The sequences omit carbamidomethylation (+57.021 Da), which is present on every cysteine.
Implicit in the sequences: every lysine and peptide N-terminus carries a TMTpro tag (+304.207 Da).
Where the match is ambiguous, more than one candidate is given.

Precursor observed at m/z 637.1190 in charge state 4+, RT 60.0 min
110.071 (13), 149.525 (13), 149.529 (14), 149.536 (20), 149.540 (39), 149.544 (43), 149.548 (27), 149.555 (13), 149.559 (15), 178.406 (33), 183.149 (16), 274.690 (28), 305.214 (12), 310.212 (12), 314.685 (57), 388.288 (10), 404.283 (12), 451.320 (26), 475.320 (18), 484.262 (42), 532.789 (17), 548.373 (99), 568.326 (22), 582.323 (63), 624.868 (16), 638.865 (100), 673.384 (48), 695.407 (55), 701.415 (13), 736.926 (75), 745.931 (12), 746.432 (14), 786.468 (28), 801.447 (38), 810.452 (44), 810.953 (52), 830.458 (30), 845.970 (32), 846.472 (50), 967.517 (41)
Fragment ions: 110.071 imm H | 274.690 y2^2 | 305.214 whole tag | 310.212 int(PVL) | 314.685 y3-NH3^2 | 404.283 b1 | 451.320 y1 | 475.320 b2 | 484.262 b6^2 | 532.789 b7^2 | 548.373 y2 | 582.323 b8^2 | 638.865 b9^2 | 695.407 b10^2 | 701.415 b4 | 736.926 b11-H2O^2 | 745.931 b11^2 | 746.432 b11^2 isotope | 801.447 b12-H2O^2 | 810.452 b12^2 | 810.953 b12^2 isotope | 830.458 b5 | 845.970 b13^2 | 846.472 b13^2 isotope | 967.517 b6
Best candidate: VAPEEHPVLLTEAPLN(-17.03)PK
Confidence: 0.70

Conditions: The biological source of the sample is Homo sapiens. Conditions of this sample: strain: HCT116; material: cell lysate; extract: soluble fraction after 48-58 °C heat gradient; multiplexed treatments: water control, O-acetyl-ADP-ribose, ADP-ribose, nicotinamide, NAD, AMP (1 mM each). The digestion used trypsin. Data were collected with HCD fragmentation on Orbitrap Fusion Lumos.